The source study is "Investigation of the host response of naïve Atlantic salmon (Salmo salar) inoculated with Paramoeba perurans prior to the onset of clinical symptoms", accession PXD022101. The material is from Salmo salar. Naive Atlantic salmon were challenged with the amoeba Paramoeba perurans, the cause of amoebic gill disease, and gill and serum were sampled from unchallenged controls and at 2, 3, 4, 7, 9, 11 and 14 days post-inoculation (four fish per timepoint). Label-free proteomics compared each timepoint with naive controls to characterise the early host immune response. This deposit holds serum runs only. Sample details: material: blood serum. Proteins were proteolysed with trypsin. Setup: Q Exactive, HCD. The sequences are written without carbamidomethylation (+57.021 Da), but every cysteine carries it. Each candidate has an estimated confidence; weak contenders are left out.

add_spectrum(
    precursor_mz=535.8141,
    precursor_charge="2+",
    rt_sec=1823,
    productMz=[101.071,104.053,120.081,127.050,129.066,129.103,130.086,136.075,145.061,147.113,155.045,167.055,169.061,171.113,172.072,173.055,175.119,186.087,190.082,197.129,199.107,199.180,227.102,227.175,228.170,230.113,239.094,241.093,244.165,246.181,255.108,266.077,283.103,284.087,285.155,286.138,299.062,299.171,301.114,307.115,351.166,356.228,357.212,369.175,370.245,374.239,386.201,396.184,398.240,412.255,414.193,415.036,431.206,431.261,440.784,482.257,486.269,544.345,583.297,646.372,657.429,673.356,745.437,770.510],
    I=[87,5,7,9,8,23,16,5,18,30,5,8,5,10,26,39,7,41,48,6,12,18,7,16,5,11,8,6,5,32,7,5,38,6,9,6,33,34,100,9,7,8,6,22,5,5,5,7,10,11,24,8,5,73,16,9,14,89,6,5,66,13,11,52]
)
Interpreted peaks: Q immonium 101.071; y(1)-18 129.103; y(1)-17 130.086; a(2) 145.061; y(1) 147.113; b(2)-18 155.045; internal IG 171.113; b(2) 173.055; internal GQ 186.087; internal LL-28 199.180; internal LL 227.175; y(2)-18 228.170; y(2) 246.181; b(3)-18 283.103; b(3)-17 284.087; internal GQV 285.155; internal GQL 299.171; b(3) 301.114; y(3)-18 356.228; y(3)-17 357.212; y(3) 374.239; a(4) 386.201; b(4)-18 396.184; internal IGQV 398.240; internal GQLL 412.255; b(4) 414.193; y(4) 431.261; y(5) 544.345; y(6) 657.429; y(7) 770.510
Matches: {"DGQLLIGQVK": "99%"}
Elemental formula: C47H83N13O15
Calculated mass: 1069.6132 Da
Mass error: +0.5 ppm
Intensity explained: 71%
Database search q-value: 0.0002
Precursor neutral mass: 1069.614 Da